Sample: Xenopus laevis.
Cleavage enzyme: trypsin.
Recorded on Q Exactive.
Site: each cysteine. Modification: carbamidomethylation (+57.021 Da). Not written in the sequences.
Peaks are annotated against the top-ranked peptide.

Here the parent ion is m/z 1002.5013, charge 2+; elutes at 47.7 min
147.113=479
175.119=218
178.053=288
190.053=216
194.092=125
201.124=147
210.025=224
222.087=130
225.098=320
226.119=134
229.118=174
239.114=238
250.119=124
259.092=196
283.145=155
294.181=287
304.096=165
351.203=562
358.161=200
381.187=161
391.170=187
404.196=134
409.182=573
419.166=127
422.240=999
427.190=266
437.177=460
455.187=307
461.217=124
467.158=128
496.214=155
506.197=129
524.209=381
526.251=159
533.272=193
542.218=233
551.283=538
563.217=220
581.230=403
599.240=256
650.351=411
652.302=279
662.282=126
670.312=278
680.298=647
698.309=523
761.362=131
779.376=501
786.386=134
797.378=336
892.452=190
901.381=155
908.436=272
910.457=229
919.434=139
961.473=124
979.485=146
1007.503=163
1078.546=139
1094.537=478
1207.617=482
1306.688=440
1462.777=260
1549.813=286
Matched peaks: y1 147.113, y2 294.181, y3 351.203, y4 422.240, y5 551.283, y6 650.351, y8 908.436, y9 1007.503, y10 1094.537, y11 1207.617, y12 1306.688, y14 1462.777, y15 1549.813, b4 455.187, b5 542.218, b6 599.240, b7 698.309, b8 797.378, b9 910.457, y5-H2O 533.272, b4-H2O 437.177, b5-H2O 524.209, b6-H2O 581.230, b7-H2O 680.298, b9-H2O 892.452, b10-H2O 979.485, b11-H2O 1078.546, a4 427.190, a7 670.312, internal LS 201.124, internal HS 225.098, internal VE 229.118, internal TH 239.114, internal EE 259.092, internal VEE 358.161, internal HSGV 381.187
Suggested sequence: ESTHSGVVLSVEEVEAGFK, very high, 99%
Elemental formula: C87H138N22O32; Calculated mass: 2002.9848 Da; Cleavages seen: 14 of 18; From protein: Eukaryotic translation initiation factor 4E nuclear import factor 1 S homeolog isoform X1 (eif4enif1.S, A0A8J1LRY4); Taxon: Xenopus laevis; Precursor neutral mass: 2002.988 Da; Order not fixed by the main ion series: E1-H4